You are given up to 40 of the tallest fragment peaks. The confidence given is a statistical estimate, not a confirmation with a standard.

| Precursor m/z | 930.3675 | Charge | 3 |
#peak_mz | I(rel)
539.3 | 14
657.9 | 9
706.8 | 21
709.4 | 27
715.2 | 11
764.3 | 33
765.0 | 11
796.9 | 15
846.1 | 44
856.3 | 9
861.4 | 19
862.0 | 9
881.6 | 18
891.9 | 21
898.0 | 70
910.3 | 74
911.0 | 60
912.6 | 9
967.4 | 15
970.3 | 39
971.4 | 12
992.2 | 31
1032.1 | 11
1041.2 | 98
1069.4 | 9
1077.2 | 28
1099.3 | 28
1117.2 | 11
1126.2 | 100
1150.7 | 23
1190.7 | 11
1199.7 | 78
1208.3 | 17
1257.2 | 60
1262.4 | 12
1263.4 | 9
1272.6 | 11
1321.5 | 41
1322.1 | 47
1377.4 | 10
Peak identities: [(539.3, "y4"), (657.9, "b11-H3PO4²⁺"), (706.8, "b11²⁺"), (709.4, "y6"), (715.2, "b12-H3PO4²⁺ or a6"), (764.3, "b12²⁺"), (796.9, "b13-H3PO4²⁺"), (846.1, "b13²⁺"), (856.3, "y7"), (861.4, "b14-H3PO4²⁺"), (881.6, "b22³⁺"), (898.0, "precursor-H3PO4³⁺"), (910.3, "b14²⁺"), (967.4, "b16²⁺"), (970.3, "y9"), (971.4, "y9 M+1"), (992.2, "b17-H3PO4²⁺"), (1032.1, "b17-H2O²⁺"), (1041.2, "b17²⁺"), (1069.4, "b18²⁺"), (1077.2, "b19-H3PO4²⁺"), (1099.3, "y10"), (1117.2, "b19-H2O²⁺"), (1126.2, "b19²⁺"), (1150.7, "b20-H3PO4²⁺"), (1190.7, "b20-H2O²⁺"), (1199.7, "b20²⁺"), (1257.2, "b21²⁺"), (1262.4, "y11"), (1263.4, "y11 M+1"), (1272.6, "b22-H3PO4²⁺ or y21-NH3²⁺"), (1321.5, "b22²⁺"), (1377.4, "y12")]
Plausible peptides: {"VEEKKEES(+79.97)DEEDYEGGFGLFDEE": "almost certain"}
PTMs: phosphorylation on S8
Elemental formula: C116H166N25O53P
Monoisotopic mass: 2788.0800 Da
Neutral mass: 2788.081 Da
Residues the ladder does not order: V1-E11

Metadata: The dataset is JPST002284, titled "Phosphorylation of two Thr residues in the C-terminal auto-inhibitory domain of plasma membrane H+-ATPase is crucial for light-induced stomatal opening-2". The analysed material came from Arabidopsis thaliana. Sample conditions: material: guard cell protoplasts; extract: phosphopeptide enrichment (HAMMOC titania). Protein digestion was performed with trypsin. Measured on LTQ Orbitrap. Fragment m/z values are accurate only to about 0.5.